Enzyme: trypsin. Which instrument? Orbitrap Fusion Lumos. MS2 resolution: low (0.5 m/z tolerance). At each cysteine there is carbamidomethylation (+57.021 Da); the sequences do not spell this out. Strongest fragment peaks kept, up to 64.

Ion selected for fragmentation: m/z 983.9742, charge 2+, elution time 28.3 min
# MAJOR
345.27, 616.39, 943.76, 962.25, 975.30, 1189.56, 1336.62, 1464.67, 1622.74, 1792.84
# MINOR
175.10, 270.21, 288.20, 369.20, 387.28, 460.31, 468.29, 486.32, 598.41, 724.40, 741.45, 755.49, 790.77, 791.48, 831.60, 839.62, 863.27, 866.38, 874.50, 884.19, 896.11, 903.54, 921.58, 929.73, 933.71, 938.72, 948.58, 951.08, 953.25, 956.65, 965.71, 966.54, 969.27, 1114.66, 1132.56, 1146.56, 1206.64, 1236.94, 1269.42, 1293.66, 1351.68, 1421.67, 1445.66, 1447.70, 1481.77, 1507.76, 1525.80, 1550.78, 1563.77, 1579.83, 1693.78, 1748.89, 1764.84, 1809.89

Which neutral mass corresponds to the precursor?
1965.934 Da, obtained as 2 × (m/z − 1.00728).

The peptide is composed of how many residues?
Residue count: 18.

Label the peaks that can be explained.
y1 = 175.10, y3 = 345.27, y4 = 460.31, y5 = 616.39, y11 = 1206.64, y13 = 1481.77, y13^2 = 741.45, y16^2 = 884.19, y17^2 = 933.71, b3 = 288.20, b4 = 387.28, b5 = 486.32, b13 = 1351.68, b14 = 1507.76, b15 = 1622.74, b16 = 1693.78, b17 = 1792.84, y5-H2O = 598.41, y7-NH3 = 874.50, y10-NH3 = 1132.56, y11-NH3 = 1189.56, y12-NH3 = 1336.62, y13-NH3 = 1464.67, y14-NH3 = 1563.77, y15-H2O^2 = 831.60, y16-H2O = 1748.89, b3-H2O = 270.21, b4-H2O = 369.20, b5-H2O = 468.29, a17 = 1764.84, p-H2O^2 = 975.30

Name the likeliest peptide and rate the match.
  TVSVVQFGGSNCDRDAVR (near certain)

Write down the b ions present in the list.
b3, b4, b5, b13, b14, b15, b16 and b17.